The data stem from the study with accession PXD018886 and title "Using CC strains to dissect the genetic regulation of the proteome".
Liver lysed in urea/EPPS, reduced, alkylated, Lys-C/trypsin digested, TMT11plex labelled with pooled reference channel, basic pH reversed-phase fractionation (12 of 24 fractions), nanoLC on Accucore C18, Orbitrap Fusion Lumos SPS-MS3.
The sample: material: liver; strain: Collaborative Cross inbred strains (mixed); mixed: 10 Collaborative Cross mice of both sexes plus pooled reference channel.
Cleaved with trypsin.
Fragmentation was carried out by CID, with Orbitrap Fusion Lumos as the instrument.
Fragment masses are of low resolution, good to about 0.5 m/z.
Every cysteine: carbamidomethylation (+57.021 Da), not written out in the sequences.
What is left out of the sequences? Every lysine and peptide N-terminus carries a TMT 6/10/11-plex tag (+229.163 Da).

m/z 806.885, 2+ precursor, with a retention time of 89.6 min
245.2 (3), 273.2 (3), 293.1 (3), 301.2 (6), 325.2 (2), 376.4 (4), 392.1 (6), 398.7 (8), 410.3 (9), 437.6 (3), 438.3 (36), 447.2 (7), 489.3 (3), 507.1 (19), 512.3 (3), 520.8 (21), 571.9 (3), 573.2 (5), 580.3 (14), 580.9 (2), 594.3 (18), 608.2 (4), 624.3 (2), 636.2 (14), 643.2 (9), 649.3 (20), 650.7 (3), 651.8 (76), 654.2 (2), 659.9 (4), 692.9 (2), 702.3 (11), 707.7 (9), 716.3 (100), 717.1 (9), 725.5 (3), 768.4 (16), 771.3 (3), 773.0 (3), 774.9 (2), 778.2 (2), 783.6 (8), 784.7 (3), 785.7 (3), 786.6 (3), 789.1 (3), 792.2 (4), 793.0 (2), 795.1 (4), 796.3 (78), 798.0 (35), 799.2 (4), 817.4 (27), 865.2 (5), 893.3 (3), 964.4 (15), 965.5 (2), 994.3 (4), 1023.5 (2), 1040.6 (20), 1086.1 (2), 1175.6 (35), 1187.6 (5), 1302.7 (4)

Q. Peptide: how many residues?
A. The peptide has 11 residues.

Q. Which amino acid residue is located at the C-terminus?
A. Tyrosine [Y].

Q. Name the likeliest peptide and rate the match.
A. AHPNFPFFDEY, probability 0.99

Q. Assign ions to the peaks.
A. [(273.2, "a1"), (293.1, "y2-H2O"), (301.2, "b1"), (398.7, "b5(2+)"), (410.3, "a2"), (438.3, "b2"), (507.1, "a3"), (520.8, "b7(2+)"), (573.2, "y4"), (594.3, "b8(2+)"), (649.3, "b4"), (651.8, "b9(2+)"), (702.3, "y5-H2O"), (716.3, "b10(2+)"), (768.4, "a5"), (796.3, "b5"), (798.0, "precursor-H2O(2+)"), (799.2, "y6-H2O"), (817.4, "y6"), (893.3, "b6"), (964.4, "y7"), (965.5, "y7 M+1"), (1023.5, "b7-NH3"), (1040.6, "b7"), (1175.6, "y9"), (1187.6, "b8"), (1302.7, "b9")]

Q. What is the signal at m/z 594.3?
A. m/z 594.3, ion b8(2+), the first 8 residues (AHPNFPFF), charge 2+.

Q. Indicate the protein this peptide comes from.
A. Aldo-keto reductase family 1 member C18 (Akr1c18, Q8K023), residues 313 to 323.

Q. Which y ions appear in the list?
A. y4, y6, y7 and y9.